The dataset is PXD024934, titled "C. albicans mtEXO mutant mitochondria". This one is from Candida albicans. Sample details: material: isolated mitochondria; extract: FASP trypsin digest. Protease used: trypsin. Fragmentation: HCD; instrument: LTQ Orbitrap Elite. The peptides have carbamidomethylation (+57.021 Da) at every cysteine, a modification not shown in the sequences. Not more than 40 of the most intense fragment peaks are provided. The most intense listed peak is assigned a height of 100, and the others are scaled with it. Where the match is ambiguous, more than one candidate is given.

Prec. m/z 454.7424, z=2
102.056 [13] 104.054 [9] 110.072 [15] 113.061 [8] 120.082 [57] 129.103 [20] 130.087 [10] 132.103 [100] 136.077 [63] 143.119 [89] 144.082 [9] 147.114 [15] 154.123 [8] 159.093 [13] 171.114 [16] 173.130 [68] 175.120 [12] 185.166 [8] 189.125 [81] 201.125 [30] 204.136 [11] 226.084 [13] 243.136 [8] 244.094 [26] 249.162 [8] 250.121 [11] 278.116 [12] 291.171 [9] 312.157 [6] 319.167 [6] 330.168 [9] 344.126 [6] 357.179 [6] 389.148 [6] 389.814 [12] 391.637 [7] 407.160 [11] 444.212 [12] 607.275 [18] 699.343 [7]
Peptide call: SLENYLGL (0.99)
Mods: none | Calculated mass: 907.4651 Da | Explained intensity: 60% | Bond coverage: 6 of 7 | Source protein: Large ribosomal subunit protein uL23m (MRP20, A0A1D8PCJ1) | Taxon: Candida albicans | Neutral mass: 907.470 Da | Order taken from the database: S1-L2
Ions assigned: 102.056 is imm. E | 132.103 is y1 | 136.077 is imm. Y | 171.114 is y2-H2O | 173.130 is a2 | 189.125 is y2 | 201.125 is b2 | 226.084 is int. EN-H2O | 243.136 is int. LE | 244.094 is int. EN | 250.121 is int. NY-CO | 278.116 is int. NY | 312.157 is b3-H2O | 330.168 is b3 | 357.179 is int. LEN | 389.148 is int. ENY-H2O | 407.160 is int. ENY | 444.212 is b4 | 607.275 is b5